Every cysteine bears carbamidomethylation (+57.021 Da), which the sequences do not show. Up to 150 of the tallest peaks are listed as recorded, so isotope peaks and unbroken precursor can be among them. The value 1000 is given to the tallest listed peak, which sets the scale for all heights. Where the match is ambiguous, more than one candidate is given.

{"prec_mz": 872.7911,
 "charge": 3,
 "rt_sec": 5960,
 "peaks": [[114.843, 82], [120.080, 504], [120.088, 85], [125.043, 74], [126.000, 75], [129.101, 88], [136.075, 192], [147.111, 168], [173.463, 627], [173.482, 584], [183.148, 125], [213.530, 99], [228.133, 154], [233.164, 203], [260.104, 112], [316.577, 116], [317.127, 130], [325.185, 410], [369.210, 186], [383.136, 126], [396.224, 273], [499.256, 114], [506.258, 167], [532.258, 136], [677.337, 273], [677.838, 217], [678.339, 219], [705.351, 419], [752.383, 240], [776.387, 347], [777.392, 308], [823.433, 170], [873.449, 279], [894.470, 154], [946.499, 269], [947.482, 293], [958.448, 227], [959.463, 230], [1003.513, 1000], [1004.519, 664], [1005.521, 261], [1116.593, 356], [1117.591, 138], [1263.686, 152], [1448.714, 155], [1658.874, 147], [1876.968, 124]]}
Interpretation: LSCVAAGDLAPINAFIGGLAAQEVMK
Confidence: high, 90%
Modified residues: only the fixed ones; Molecular formula: C115H190N30O35S2; Calculated mass: 2615.3451 Da; Share of listed intensity explained: 50%; Protein: E1 ubiquitin-activating enzyme (ROHU_023509, A0A498MPV8); Location: 386-411; Order not shown by the fragments: L1-A10, P11-F15, G18-L19, A21-Q22, E23-M25
Explained peaks: 120.080 imm(F); 129.101 y1-H2O; 147.111 y1; 228.133 internal IN; 260.104 internal CV; 325.185 internal PIN; 506.258 y4; 705.351 y6; 776.387 y7; 777.392 y7 iso1; 946.499 y9; 958.448 b10; 1003.513 y10; 1004.519 y10 iso1; 1005.521 y10 iso2; 1116.593 y11; 1117.591 y11 iso1; 1658.874 y16

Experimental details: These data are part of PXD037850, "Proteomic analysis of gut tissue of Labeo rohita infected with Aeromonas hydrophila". Organism: Labeo rohita. The sample: material: intestine tissue; treatment: vehicle (PBS injection); time: 48 hours post infection. Proteins were digested with trypsin. Spectra were recorded on Orbitrap Fusion using HCD fragmentation.